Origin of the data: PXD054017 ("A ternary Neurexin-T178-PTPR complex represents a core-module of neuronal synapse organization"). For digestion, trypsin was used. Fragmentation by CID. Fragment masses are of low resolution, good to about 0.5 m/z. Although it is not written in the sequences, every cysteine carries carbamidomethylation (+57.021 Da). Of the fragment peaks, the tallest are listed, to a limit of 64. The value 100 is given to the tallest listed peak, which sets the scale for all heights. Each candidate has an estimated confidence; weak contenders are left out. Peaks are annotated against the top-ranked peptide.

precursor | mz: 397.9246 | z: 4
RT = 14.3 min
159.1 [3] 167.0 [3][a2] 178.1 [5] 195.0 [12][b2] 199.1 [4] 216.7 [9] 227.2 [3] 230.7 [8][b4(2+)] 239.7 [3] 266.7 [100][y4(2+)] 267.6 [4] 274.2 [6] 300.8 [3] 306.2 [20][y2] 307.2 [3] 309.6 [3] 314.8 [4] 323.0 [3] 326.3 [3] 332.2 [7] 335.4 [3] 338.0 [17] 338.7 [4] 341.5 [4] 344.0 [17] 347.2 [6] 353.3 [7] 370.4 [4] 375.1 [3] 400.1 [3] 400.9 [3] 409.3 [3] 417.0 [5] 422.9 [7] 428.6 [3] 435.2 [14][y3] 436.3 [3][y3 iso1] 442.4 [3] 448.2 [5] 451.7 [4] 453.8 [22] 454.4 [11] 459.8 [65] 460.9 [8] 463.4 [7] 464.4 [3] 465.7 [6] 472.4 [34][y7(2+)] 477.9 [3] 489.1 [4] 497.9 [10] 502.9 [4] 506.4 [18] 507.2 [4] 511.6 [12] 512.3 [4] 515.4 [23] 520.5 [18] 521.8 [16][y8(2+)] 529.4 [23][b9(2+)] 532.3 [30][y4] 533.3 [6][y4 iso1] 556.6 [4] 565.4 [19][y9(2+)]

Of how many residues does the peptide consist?
13 residues long.

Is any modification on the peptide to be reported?
No reportable modification.

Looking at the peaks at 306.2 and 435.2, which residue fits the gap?
Gap 129.0: glutamate (E), residue mass 129.0.

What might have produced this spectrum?
- GHQHSVCNHPEMR	high, 99%

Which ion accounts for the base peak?
m/z 266.7 corresponds to y4(2+), i.e. the last 4 residues (PEMR), charge 2+.